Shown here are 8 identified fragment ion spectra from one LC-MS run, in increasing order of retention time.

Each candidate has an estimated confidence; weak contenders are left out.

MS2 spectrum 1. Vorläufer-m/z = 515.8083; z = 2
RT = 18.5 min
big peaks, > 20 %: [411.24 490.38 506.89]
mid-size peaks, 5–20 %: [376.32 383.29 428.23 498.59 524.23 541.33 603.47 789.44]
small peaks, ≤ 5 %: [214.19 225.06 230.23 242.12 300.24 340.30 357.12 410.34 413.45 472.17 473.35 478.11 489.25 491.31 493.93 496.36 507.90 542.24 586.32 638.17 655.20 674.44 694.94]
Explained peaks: y_1 = 376.32 | y_2 = 490.38 | y_3 = 603.47 | y_4 = 674.44 | y_5 = 789.44 | b_2 = 242.12 | b_4 = 428.23 | b_5 = 541.33 | b_6 = 655.20 | y_2-NH3 = 473.35 | b_3-NH3 = 340.30 | b_4-NH3 = 411.24 | b_5-NH3 = 524.23 | a_2 = 214.19 | prec-H2O^2 = 506.89 | y_2 13C = 491.31 | b_5 13C = 542.24
Top candidate: QLDALNK[TMT6plex] (very high, 98%)

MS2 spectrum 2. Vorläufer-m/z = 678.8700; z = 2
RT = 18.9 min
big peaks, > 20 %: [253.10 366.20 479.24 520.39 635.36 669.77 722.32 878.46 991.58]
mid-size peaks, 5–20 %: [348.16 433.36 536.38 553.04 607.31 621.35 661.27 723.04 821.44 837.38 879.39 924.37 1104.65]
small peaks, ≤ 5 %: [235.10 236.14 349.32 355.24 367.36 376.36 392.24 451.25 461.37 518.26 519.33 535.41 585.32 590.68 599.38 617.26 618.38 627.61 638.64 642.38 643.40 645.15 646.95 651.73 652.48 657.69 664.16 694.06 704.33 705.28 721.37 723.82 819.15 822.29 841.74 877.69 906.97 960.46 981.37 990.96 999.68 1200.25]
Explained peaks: y_1 = 376.36 | y_2 = 433.36 | y_3 = 520.39 | y_5 = 722.32 | y_6 = 821.44 | y_7 = 878.46 | y_8 = 991.58 | y_9 = 1104.65 | y_9^2 = 553.04 | y_10^2 = 621.35 | b_2 = 253.10 | b_3 = 366.20 | b_4 = 479.24 | b_5 = 536.38 | b_8 = 837.38 | b_9 = 924.37 | b_10 = 981.37 | b_2-H2O = 235.10 | b_3-H2O = 348.16 | b_4-H2O = 461.37 | b_5-H2O = 518.26 | a_4 = 451.25 | a_6 = 607.31 | y_4 or b_6 = 635.36 | prec-H2O^2 = 669.77 | b_3 13C = 367.36 | y_6 13C = 822.29 | y_7 13C = 879.39
Top candidate: DHLLGVSDSGK[TMT6plex] (very high, 99%)

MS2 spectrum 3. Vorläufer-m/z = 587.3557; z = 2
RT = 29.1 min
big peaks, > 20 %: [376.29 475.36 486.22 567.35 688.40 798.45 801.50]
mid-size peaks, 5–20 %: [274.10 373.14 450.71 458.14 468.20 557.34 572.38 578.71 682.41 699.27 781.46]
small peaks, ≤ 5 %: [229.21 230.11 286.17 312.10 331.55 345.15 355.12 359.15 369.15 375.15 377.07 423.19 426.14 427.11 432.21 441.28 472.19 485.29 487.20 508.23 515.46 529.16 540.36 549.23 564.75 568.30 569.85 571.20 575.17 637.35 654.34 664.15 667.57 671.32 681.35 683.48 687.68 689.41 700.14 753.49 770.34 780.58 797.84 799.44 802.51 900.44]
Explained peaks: y_1 = 376.29 | y_2 = 475.36 | y_4 = 688.40 | y_5 = 801.50 | y_6 = 900.44 | y_6^2 = 450.71 | y_7^2 = 515.46 | b_3 = 274.10 | b_4 = 373.14 | b_5 = 486.22 | b_7 = 699.27 | b_8 = 798.45 | y_3-NH3 = 572.38 | b_4-H2O = 355.12 | b_5-H2O = 468.20 | b_6-H2O = 567.35 | b_7-NH3 = 682.41 | b_8-NH3 = 781.46 | a_6 = 557.34 | b_5 13C = 487.20 | b_6-H2O 13C = 568.30 | b_7-NH3 13C = 683.48 | y_4 13C = 689.41 | b_7 13C = 700.14 | b_8 13C = 799.44 | y_5 13C = 802.51
Top candidate: SGEVLVNVK[TMT6plex] (very high, 99%)

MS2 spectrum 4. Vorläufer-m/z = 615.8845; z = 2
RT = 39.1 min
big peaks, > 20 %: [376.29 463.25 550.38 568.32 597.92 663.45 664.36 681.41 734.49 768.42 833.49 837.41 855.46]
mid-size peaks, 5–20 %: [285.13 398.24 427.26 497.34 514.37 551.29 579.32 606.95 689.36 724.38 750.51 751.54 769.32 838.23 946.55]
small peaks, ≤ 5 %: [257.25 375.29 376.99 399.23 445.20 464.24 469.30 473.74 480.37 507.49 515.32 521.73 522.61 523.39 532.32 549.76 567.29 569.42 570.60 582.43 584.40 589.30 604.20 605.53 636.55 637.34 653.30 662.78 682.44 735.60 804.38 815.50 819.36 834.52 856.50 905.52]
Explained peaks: y_1 = 376.29 | y_2 = 463.25 | y_3 = 550.38 | y_4 = 663.45 | y_5 = 734.49 | y_6 = 833.49 | y_7 = 946.55 | y_7^2 = 473.74 | y_8^2 = 523.39 | b_3 = 285.13 | b_4 = 398.24 | b_5 = 497.34 | b_6 = 568.32 | b_7 = 681.41 | b_8 = 768.42 | b_9 = 855.46 | y_3-H2O = 532.32 | y_8-H2O^2 = 514.37 | b_8-H2O = 750.51 | b_9-H2O = 837.41 | a_5 = 469.30 | prec-H2O^2 = 606.95 | b_4 13C = 399.23 | y_2 13C = 464.24 | b_6 13C = 569.42 | b_7 13C = 682.44 | y_5 13C = 735.60 | b_8 13C = 769.32 | y_6 13C = 834.52 | b_9-H2O 13C = 838.23 | b_9 13C = 856.50
Top candidate: NAVIVALSSK[TMT6plex] (very high, 99%)

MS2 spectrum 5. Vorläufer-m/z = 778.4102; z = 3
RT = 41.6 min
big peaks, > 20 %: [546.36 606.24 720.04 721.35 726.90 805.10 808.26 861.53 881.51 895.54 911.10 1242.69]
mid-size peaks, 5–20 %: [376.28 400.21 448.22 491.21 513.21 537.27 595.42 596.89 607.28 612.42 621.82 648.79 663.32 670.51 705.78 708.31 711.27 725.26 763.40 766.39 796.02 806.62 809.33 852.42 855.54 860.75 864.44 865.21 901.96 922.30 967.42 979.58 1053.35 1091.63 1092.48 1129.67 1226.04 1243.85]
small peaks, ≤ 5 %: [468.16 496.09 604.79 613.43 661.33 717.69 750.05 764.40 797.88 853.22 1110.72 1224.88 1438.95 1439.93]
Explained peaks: y_1 = 376.28 | y_2 = 491.21 | y_3 = 606.24 | y_4 = 721.35 | y_5 = 808.26 | y_6 = 895.54 | y_6^2 = 448.22 | y_8 = 1091.63 | y_8^2 = 546.36 | y_9^2 = 596.89 | y_11^2 = 726.90 | y_12^2 = 805.10 | y_13^2 = 861.53 | y_14^2 = 911.10 | y_15^2 = 967.42 | y_17^2 = 1053.35 | y_18^2 = 1110.72 | b_4 = 400.21 | b_5 = 513.21 | b_6 = 612.42 | b_7 = 725.26 | b_8 = 881.51 | b_11 = 1242.69 | b_11^2 = 621.82 | b_12^2 = 670.51 | b_13 = 1438.95 | b_13^2 = 720.04 | b_14^2 = 763.40 | b_17^2 = 922.30 | b_18^2 = 979.58 | y_12-H2O^2 = 796.02 | b_6-NH3 = 595.42 | b_7-NH3 = 708.31 | b_12-H2O^2 = 661.33 | b_16-H2O^2 = 855.54 | b_13-H2O^2 or b_13-NH3^2 = 711.27 | b_16^2 or b_8-NH3 = 864.44 | y_3 13C = 607.28 | b_6 13C = 613.43 | y_5 13C = 809.33 | y_8 13C = 1092.48 | b_11 13C = 1243.85 | b_13 13C = 1439.93
Top candidate: IDGNLVIRPYTPVSSDDDK[TMT6plex] (very high, 99%)

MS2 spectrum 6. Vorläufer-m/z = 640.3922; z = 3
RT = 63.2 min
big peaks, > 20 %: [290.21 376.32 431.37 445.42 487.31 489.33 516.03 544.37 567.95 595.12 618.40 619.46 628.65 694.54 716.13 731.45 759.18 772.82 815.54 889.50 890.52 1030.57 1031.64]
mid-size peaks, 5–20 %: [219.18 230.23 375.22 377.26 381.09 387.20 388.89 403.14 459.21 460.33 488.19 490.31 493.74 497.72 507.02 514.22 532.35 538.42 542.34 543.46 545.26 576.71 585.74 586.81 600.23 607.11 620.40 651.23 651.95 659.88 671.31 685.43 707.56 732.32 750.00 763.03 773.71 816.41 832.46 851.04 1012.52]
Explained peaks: y_1 = 376.32 | y_2 = 489.33 | y_3 = 618.40 | y_4 = 731.45 | y_5 = 832.46 | y_7 = 1030.57 | y_7^2 = 516.03 | y_8^2 = 694.54 | y_9^2 = 759.18 | y_11^2 = 851.04 | y_11^3 = 567.95 | b_2 = 219.18 | b_3 = 290.21 | b_4 = 403.14 | b_5 = 532.35 | b_6 = 889.50 | b_6^2 = 445.42 | b_7^2 = 493.74 | b_9^2 = 595.12 | b_10^2 = 651.23 | b_11^2 = 716.13 | b_12^2 = 772.82 | y_7-H2O = 1012.52 | y_8-H2O^2 = 685.43 | b_5-H2O = 514.22 | a_4 = 375.22 | b_8^2 or y_10^3 = 544.37 | y_10^2 or y_5-NH3 = 815.54 | y_1 13C = 377.26 | y_2 13C = 490.31 | y_3 13C = 619.46 | y_4 13C = 732.32 | b_6 13C = 890.52 | y_7 13C = 1031.64
Top candidate: FAALEK[TMT6plex]PTTLELK[TMT6plex] (very high, 99%)

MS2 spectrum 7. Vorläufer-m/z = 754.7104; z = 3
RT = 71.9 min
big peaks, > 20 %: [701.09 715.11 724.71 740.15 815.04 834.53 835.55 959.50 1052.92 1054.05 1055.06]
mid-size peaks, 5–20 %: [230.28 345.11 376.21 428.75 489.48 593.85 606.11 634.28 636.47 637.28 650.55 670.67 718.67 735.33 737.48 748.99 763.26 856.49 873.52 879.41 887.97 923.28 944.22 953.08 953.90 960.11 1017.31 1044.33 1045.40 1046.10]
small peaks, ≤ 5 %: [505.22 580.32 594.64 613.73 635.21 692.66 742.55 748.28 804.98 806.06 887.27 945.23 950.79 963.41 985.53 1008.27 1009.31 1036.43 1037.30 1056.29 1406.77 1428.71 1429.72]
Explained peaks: y_1 = 376.21 | y_2 = 489.48 | y_3 = 636.47 | y_4 = 737.48 | y_5 = 834.53 | y_6 = 985.53 | y_9^2 = 670.67 | y_11^2 = 815.04 | y_12^2 = 879.41 | y_13^2 = 959.50 | b_1 = 345.11 | b_2 = 505.22 | b_3 = 634.28 | b_5 = 923.28 | b_6 = 1036.43 | b_9 = 1428.71 | b_9^2 = 715.11 | b_13^2 = 944.22 | b_11-H2O^2 = 804.98 | a_4 = 735.33 | prec-H2O^3 = 748.99 | b_3 13C = 635.21 | y_3 13C = 637.28 | y_5 13C = 835.55
Top candidate: [TMT6plex]-DC[Carbamidomethyl]EEC[Carbamidomethyl]IQLEPTFIK[TMT6plex] + a sodium ion in place of a proton (+21.982 Da) (site open) (high, 90%)

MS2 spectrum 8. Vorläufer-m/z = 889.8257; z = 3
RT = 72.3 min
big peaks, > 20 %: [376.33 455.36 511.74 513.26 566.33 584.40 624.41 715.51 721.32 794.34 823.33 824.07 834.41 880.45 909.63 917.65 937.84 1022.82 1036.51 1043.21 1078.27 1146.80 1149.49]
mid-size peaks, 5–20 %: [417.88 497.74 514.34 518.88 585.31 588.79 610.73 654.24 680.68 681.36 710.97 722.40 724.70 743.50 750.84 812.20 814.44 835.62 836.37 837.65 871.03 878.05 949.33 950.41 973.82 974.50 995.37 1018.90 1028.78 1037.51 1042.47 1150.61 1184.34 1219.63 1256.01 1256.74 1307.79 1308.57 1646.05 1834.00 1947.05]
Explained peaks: y_1 = 376.33 | y_2 = 513.26 | y_3 = 584.40 | y_4 = 721.32 | y_5 = 834.41 | y_5^2 = 417.88 | y_6 = 949.33 | y_7 = 1036.51 | y_7^2 = 518.88 | y_8 = 1149.49 | y_9^2 = 610.73 | y_10 = 1307.79 | y_10^2 = 654.24 | y_11^2 = 710.97 | y_14 = 1646.05 | y_14^2 = 823.33 | y_15^2 = 880.45 | y_16^2 = 937.84 | y_17^2 = 995.37 | y_21^2 = 1184.34 | b_6 = 794.34 | b_7 = 909.63 | b_7^2 = 455.36 | b_8^2 = 511.74 | b_10^2 = 588.79 | b_11^2 = 624.41 | b_12^2 = 680.68 | b_13^2 = 724.70 | b_17 = 1834.00 | b_17^2 = 917.65 | b_18 = 1947.05 | b_18^2 = 974.50 | b_20^2 = 1078.27 | b_21^2 = 1146.80 | y_14-H2O^2 = 814.44 | y_15-H2O^2 = 871.03 | b_13-H2O^2 = 715.51 | b_14-H2O^2 = 750.84 | b_4 or y_3-H2O = 566.33 | b_19^2 or y_18-H2O^2 = 1042.47 | y_2 13C = 514.34 | y_3 13C = 585.31 | y_4 13C = 722.40 | y_7 13C = 1037.51 | y_8 13C = 1150.61
Top candidate: [TMT6plex]-AAGHLDDLPGALSALSDLHAHK[TMT6plex] (very high, 99%)

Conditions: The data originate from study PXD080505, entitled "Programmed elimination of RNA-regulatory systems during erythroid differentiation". The study's record names Homo sapiens and Mus musculus. The sample: material: sorted blood reticulocytes; method: TMT multiplexed, SPS-MS3 with FAIMS; fraction: BPRP fraction 10. The proteins were cleaved with trypsin. Fragmentation method: CID. Expect fragment mass errors of up to 0.5 m/z.